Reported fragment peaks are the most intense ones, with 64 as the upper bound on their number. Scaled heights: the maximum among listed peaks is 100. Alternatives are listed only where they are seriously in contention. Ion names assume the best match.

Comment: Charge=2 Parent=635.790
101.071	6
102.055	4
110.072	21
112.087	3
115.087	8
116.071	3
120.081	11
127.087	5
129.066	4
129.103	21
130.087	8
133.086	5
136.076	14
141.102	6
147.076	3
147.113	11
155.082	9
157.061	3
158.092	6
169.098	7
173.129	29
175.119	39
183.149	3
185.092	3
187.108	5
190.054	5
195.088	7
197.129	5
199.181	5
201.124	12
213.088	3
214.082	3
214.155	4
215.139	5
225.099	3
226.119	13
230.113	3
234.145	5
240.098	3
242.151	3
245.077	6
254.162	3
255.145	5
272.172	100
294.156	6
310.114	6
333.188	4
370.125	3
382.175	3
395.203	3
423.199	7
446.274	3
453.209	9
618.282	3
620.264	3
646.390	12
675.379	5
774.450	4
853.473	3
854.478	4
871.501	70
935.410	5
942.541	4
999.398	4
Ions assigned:
102.055 imm(E)
110.072 imm(H)
112.087 imm(R-NH3)
158.092 y1-NH3
175.119 y1
190.054 b1
254.162 y2-H2O
255.145 y2-NH3
272.172 y2
370.125 b3-CH4SO
453.209 internal HSLD
620.264 b5-CH4SO
935.410 b8-CH4SO
Proposed sequence: (ac)-M(ox)DELHSLDPR
Match probability: 90%
Monoisotopic mass: 1269.5660 Da
Bonds covered: 3 of 9
From protein: Serine/threonine-protein kinase tousled-like 1 (TLK1, Q9UKI8)
Protein's organism: Homo sapiens
Precursor neutral mass: 1269.565 Da
Residues the ladder does not order: D2-D8

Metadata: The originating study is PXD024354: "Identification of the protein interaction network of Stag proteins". Sample from Homo sapiens. Sample details: strain: HCT116 RAD21-mAID-mClover OsTIR1; material: chromatin-bound protein immunoprecipitate. Protein cleavage by trypsin. Mass spectrometer used: Q Exactive. Fragments with a clear isotope pattern were recalculated as singly charged ions.